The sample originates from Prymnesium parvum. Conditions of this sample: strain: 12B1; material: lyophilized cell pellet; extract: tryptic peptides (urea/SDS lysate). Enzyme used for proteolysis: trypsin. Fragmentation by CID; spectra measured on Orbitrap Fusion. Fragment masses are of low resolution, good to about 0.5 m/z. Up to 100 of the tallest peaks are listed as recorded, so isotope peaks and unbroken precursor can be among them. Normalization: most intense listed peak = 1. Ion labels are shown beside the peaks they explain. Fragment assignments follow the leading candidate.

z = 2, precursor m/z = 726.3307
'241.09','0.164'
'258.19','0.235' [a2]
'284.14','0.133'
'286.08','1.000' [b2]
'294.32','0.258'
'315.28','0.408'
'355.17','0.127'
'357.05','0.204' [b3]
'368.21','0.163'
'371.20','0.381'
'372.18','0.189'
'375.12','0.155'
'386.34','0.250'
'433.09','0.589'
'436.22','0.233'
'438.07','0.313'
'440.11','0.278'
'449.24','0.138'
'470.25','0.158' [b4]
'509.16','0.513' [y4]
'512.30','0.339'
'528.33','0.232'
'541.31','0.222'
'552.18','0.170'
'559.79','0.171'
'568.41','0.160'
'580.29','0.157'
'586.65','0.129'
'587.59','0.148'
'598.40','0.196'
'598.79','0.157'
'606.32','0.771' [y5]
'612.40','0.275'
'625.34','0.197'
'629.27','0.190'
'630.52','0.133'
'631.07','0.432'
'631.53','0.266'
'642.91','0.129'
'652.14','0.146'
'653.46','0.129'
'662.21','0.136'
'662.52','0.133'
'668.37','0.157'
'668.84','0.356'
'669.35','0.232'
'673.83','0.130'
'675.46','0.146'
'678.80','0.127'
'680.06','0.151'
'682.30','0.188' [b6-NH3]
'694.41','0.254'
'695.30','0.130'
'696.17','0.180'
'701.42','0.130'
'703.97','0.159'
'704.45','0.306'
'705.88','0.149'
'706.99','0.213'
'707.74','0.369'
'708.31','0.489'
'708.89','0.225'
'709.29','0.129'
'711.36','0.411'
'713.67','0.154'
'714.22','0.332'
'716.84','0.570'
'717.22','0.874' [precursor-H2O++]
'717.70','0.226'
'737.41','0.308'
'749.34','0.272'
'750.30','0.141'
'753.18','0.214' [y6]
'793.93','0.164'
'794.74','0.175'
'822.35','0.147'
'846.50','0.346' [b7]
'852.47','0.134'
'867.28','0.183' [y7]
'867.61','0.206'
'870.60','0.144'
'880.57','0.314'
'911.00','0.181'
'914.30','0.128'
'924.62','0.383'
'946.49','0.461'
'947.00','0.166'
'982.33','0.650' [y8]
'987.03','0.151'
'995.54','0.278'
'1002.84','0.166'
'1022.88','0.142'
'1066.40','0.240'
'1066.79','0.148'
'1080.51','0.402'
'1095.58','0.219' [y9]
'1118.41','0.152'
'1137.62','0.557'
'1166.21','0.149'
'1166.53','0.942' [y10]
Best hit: WVALDNFPDC[Carbamidomethyl]SK
Probability: 0.99
Elemental formula: C65H94N16O20S
Precursor error: -5.7 ppm
Cleavages seen: 7 of 11
Precursor neutral mass: 1450.647 Da
Residues the ladder does not order: W1-V2, D9-K12